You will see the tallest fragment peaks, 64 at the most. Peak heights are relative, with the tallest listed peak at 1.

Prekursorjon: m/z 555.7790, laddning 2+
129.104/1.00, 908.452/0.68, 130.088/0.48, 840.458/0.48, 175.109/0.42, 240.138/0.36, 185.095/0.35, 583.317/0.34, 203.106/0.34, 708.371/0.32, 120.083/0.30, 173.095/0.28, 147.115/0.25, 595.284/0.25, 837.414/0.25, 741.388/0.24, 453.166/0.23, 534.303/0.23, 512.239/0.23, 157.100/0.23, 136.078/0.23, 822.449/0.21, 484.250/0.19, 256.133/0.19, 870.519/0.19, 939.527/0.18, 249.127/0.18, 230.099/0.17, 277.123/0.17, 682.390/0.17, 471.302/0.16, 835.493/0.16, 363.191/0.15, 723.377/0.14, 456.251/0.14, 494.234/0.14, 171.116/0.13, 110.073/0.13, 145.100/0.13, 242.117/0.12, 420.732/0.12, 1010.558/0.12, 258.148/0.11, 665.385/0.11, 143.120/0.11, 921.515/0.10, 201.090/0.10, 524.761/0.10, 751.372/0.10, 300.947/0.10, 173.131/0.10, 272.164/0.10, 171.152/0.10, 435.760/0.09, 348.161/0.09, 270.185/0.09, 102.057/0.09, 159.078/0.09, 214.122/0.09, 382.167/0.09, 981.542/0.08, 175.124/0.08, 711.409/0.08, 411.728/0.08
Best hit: TTAELTMSEK
Probability: 0.99
Alternatives: none close
Modified residues: none | Elemental formula: C45H79N11O19S | Monoisotopic mass: 1109.5274 Da | Precursor error: +14.4 ppm | Cleavages seen: 7 of 9 | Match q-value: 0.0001 | Protein match: dITP/XTP pyrophosphatase (rdgB, A0A1D2L735) | Protein positions: 167-176 | Species: Brochothrix thermosphacta | Neutral mass: 1109.543 Da
Marked peaks: {"imm(E)": 102.057, "y1-H2O": 129.104, "y1-NH3": 130.088, "y1": 147.115, "a2": 175.109, "b2-H2O": 185.095, "b2": 203.106, "b3-H2O": 256.133, "y2-H2O": 258.148, "y3": 363.191, "y4": 494.234, "y5": 595.284, "y6": 708.371, "y7": 837.414, "y8": 908.452}

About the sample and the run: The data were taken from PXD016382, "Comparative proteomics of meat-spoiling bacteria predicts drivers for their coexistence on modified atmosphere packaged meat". The enzyme used for digestion was trypsin. Note that the data were acquired on Q Exactive HF-X with HCD fragmentation.